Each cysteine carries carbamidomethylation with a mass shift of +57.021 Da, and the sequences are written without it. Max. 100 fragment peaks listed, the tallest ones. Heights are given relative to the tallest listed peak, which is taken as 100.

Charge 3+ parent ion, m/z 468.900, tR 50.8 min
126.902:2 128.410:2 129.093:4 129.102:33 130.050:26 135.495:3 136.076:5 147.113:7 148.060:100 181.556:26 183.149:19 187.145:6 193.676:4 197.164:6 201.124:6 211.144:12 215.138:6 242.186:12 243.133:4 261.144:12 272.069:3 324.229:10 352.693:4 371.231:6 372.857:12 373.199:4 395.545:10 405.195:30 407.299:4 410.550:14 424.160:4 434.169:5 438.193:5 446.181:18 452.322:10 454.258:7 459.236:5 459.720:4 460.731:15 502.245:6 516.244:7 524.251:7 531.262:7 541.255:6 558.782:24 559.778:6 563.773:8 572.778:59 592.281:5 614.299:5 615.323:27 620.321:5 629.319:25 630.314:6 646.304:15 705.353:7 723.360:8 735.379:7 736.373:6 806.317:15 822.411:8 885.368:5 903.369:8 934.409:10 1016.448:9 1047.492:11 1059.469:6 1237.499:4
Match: LKECCDKPLLE
ID confidence: high
Modifications: only the fixed ones | Elemental formula: C59H101N15O20S2 | Calculated mass: 1403.6789 Da | Bond coverage: 8 of 10 | Protein's organism: Bos taurus | Order not fixed by the main ion series: C5-D6, P8-L9
Labelled peaks: 130.050 (y1-18), 148.060 (y1), 183.149 (PL-28 internal), 211.144 (PL internal), 242.186 (b2), 243.133 (y2-18), 261.144 (y2), 324.229 (PLL internal), 371.231 (b3), 452.322 (KPLL internal), 531.262 (b4), 563.773 (b9-18^2+), 572.778 (b9^2+), 629.319 (b10^2+), 646.304 (y10^2+), 806.317 (b6), 934.409 (b7), 1016.448 (y8-18)

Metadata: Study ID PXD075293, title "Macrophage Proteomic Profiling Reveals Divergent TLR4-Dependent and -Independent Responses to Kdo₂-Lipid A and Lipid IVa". Species sampled: Mus musculus. Experimental condition: strain: immortalized bone-marrow-derived macrophages (iBMDM); material: cells; genotype: AOAH knockout; treatment: Pam3CSK4 priming then transfected Kdo2-lipid A (double stimulation); time: 6 h priming then 24 h transfection. Digestion was done with trypsin. Fragmentation was carried out by HCD, with LTQ Orbitrap Elite as the instrument.